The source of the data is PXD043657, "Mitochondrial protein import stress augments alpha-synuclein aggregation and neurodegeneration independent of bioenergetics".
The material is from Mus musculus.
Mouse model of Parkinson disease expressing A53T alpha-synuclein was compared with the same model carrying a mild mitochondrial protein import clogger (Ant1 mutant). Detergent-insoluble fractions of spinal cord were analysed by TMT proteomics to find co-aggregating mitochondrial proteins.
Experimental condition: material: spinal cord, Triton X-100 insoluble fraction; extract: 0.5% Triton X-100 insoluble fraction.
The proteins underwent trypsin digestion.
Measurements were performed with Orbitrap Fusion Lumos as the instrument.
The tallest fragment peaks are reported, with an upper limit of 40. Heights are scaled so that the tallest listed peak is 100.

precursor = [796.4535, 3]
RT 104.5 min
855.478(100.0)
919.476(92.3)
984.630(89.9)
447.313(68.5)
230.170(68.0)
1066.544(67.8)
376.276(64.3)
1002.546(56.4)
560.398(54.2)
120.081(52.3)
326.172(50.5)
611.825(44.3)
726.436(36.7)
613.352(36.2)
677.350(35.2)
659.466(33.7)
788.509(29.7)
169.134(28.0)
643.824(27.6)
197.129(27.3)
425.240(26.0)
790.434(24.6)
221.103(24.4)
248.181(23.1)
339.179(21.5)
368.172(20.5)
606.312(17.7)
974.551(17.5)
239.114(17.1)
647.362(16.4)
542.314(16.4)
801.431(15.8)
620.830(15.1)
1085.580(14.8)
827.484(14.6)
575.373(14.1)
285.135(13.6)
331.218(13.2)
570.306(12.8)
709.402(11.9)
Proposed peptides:
#1 (tmt)-TM(ox)QALEFHTVPVEVLAK(tmt) [firm]
Mods: a TMT 6/10/11-plex tag on the N-terminus, oxidation on M2 and a TMT 6/10/11-plex tag on K17
Monoisotopic mass: 2386.3336 Da
Precursor error: +2.1 ppm
Backbone bonds with an ion: 12 of 16
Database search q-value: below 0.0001
Species: Mus musculus
Neutral mass: 2386.339 Da
Assigned peaks: y1 at 376.276, y2 at 447.313, y3 at 560.398, y4 at 659.466, y5 at 788.509, y7 at 984.630, b1 at 331.218, b3 at 606.312, b4 at 677.350, b5 at 790.434, b6 at 919.476, b7 at 1066.544, b3-CH4SO at 542.314, b4-CH4SO at 613.352, b5-CH4SO at 726.436, b6-CH4SO at 855.478, b7-CH4SO at 1002.546, b9-H2O²⁺ at 643.824, int. VP-CO at 169.134, int. VP at 197.129, int. HT-H2O at 221.103, int. HT at 239.114, int. FH at 285.135, int. PVE at 326.172, int. VPVE at 425.240, Imm-F at 120.081, intact tag at 230.170